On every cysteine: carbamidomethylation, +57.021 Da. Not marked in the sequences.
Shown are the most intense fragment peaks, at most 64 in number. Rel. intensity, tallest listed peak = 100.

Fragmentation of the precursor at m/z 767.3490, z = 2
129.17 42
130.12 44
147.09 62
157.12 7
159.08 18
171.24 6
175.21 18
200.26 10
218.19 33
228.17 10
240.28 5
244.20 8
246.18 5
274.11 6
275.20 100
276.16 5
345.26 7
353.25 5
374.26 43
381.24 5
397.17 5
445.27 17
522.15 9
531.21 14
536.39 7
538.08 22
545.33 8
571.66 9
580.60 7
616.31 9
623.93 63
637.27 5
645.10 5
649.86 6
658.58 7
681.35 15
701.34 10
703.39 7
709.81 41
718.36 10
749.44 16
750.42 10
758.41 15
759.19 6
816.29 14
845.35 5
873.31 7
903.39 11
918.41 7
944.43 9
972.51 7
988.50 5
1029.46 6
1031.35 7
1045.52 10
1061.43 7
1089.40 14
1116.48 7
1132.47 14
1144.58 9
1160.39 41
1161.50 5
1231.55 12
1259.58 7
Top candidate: DGN(+0.98)GDRAESWAVGAK
Confidence in the match: 90%
PTMs: deamidation on N3
Chemical formula: C63H96N20O25
Calculated monoisotopic mass: 1532.6855 Da
Error: -1.4 ppm
Matched intensity: 69%
Bond coverage: 12 of 14
Ions assigned:
y(3)	275.20
y(12)++	623.93
y(1)	147.09
y(1)-NH3	130.12
y(4)	374.26
y(1)-H2O	129.17
b(11)	1160.39
y(14)++	709.81
y(2)	218.19
y(10)++	538.08
W immonium	159.08
y(5)	445.27
y(13)++	681.35
prec-H2O++	758.41
a(11)	1132.47
b(10)	1089.40
b(8)	816.29
a(12)	1231.55
b(9)	903.39
y(7)	718.36
b(6)	616.31
b(12)	1259.58
a(10)	1061.43
y(9)	918.41
b(11) isotope	1161.50

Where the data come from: Origin (species): Salmonella phage SPN3US. Conditions of this sample: material: cells; medium: M9CA medium with glucose. Enzyme: trypsin. Instrument = Orbitrap Fusion Lumos. Fragment masses are of low resolution, good to about 0.5 m/z.